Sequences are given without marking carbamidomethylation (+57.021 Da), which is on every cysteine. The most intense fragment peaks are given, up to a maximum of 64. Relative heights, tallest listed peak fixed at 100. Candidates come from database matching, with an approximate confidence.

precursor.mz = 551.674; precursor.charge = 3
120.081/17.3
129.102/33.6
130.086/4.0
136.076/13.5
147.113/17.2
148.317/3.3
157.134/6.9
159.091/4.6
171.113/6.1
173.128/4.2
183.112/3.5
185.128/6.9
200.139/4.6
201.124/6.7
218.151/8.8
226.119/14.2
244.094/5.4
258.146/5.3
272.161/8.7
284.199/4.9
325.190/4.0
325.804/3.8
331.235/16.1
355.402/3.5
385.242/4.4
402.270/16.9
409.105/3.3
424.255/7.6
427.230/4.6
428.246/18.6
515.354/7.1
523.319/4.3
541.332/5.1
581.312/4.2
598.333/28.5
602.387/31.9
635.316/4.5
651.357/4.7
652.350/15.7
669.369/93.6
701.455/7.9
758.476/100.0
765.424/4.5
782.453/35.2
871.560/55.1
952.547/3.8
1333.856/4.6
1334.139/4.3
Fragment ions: 147.113 y1 +K, 218.151 y2 +A, 331.235 y3 +I, 402.270 y4 +A, 515.354 y5 +L, 602.387 y6 +S, 701.455 y7 +V, 758.476 y8 +G, 871.560 y9 +L, 598.333 b6, 669.369 b7 +A, 782.453 b8 +I, 952.547 b10 +LG, 129.102 y1-H2O, 130.086 y1-NH3, 200.139 y2-H2O, 201.124 y2-NH3, 385.242 y4-NH3, 226.119 b2-NH3, 581.312 b6-NH3, 651.357 b7-H2O, 652.350 b7-NH3, 765.424 b8-NH3, 157.134 int AI-CO, 171.113 int LG, 185.128 int AI, 272.161 int SLA, 284.199 int ILG
Proposed peptides:
1) NKLGANAILGVSLAIAK (prob. 0.99)
PTMs: none
Theoretical neutral mass: 1651.9985 Da
Matched intensity: 81%
Backbone bonds with an ion: 11 of 16
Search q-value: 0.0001
Neutral mass: 1652.000 Da
Residues whose order the peaks leave open: N1-N6

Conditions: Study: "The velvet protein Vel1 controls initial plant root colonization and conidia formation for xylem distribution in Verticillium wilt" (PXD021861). This one is from Verticillium dahliae JR2. Conditions of this sample: strain: JR2; material: mycelium; medium: potato dextrose medium; time: 72 h growth; extract: GFP-Trap affinity pull-down. Enzyme: trypsin. Instrument: Q Exactive HF. These are deconvoluted peaks, so an ion of higher charge, the precursor included, can appear at its 1+ m/z.